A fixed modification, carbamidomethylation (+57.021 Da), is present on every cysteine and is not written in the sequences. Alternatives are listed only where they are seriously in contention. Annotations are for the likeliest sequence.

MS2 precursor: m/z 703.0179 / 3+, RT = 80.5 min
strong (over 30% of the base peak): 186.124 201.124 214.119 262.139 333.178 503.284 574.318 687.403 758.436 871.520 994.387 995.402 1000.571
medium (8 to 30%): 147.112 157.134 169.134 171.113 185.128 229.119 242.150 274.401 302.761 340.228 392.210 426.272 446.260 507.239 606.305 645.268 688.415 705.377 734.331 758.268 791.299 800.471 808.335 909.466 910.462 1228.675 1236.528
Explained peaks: y1 +K 147.112; y2 +D 262.139; y3 +A 333.178; y4 +L 446.260; y5 +G 503.284; y6 +A 574.318; y7 +L 687.403; y8 +A 758.436; y9 +I 871.520; y10 +E 1000.571; y12 +DI 1228.675; b2 +NV 214.119; b6 645.268; b7 +Y 808.335; b9 +AD 994.387; b11 +IE 1236.528; b7-NH3 791.299; a2 186.124; internal IA-CO 157.134; internal GL 171.113; internal IA 185.128; internal VE-CO 201.124; internal VE 229.119; internal LAG 242.150
First choice: NVEGMNYADIEIALAGLADK 99%
PTMs: none | Molecular formula: C91H147N23O32S | Monoisotopic mass: 2106.0303 Da | Precursor error: +0.7 ppm | Matched intensity: 78% | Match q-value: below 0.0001 | From protein: Dihydrolipoyllysine-residue succinyltransferase component of 2-oxoglutarate dehydrogenase complex, mitochondrial (Dlst, Q9VGQ1) | Location: 349-368 | Residues whose order the peaks leave open: N1-V2, E3-N6

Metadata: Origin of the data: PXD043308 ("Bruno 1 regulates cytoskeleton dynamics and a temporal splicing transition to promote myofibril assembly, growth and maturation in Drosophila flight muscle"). Taxon: Drosophila melanogaster. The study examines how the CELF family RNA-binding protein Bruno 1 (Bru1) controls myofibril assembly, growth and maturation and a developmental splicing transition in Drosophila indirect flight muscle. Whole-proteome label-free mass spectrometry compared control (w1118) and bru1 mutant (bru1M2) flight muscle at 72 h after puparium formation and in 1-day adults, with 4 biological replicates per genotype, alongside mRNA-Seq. The sample: material: flight muscle. Protease for the digest: trypsin. Instrument: Q Exactive HF, HCD.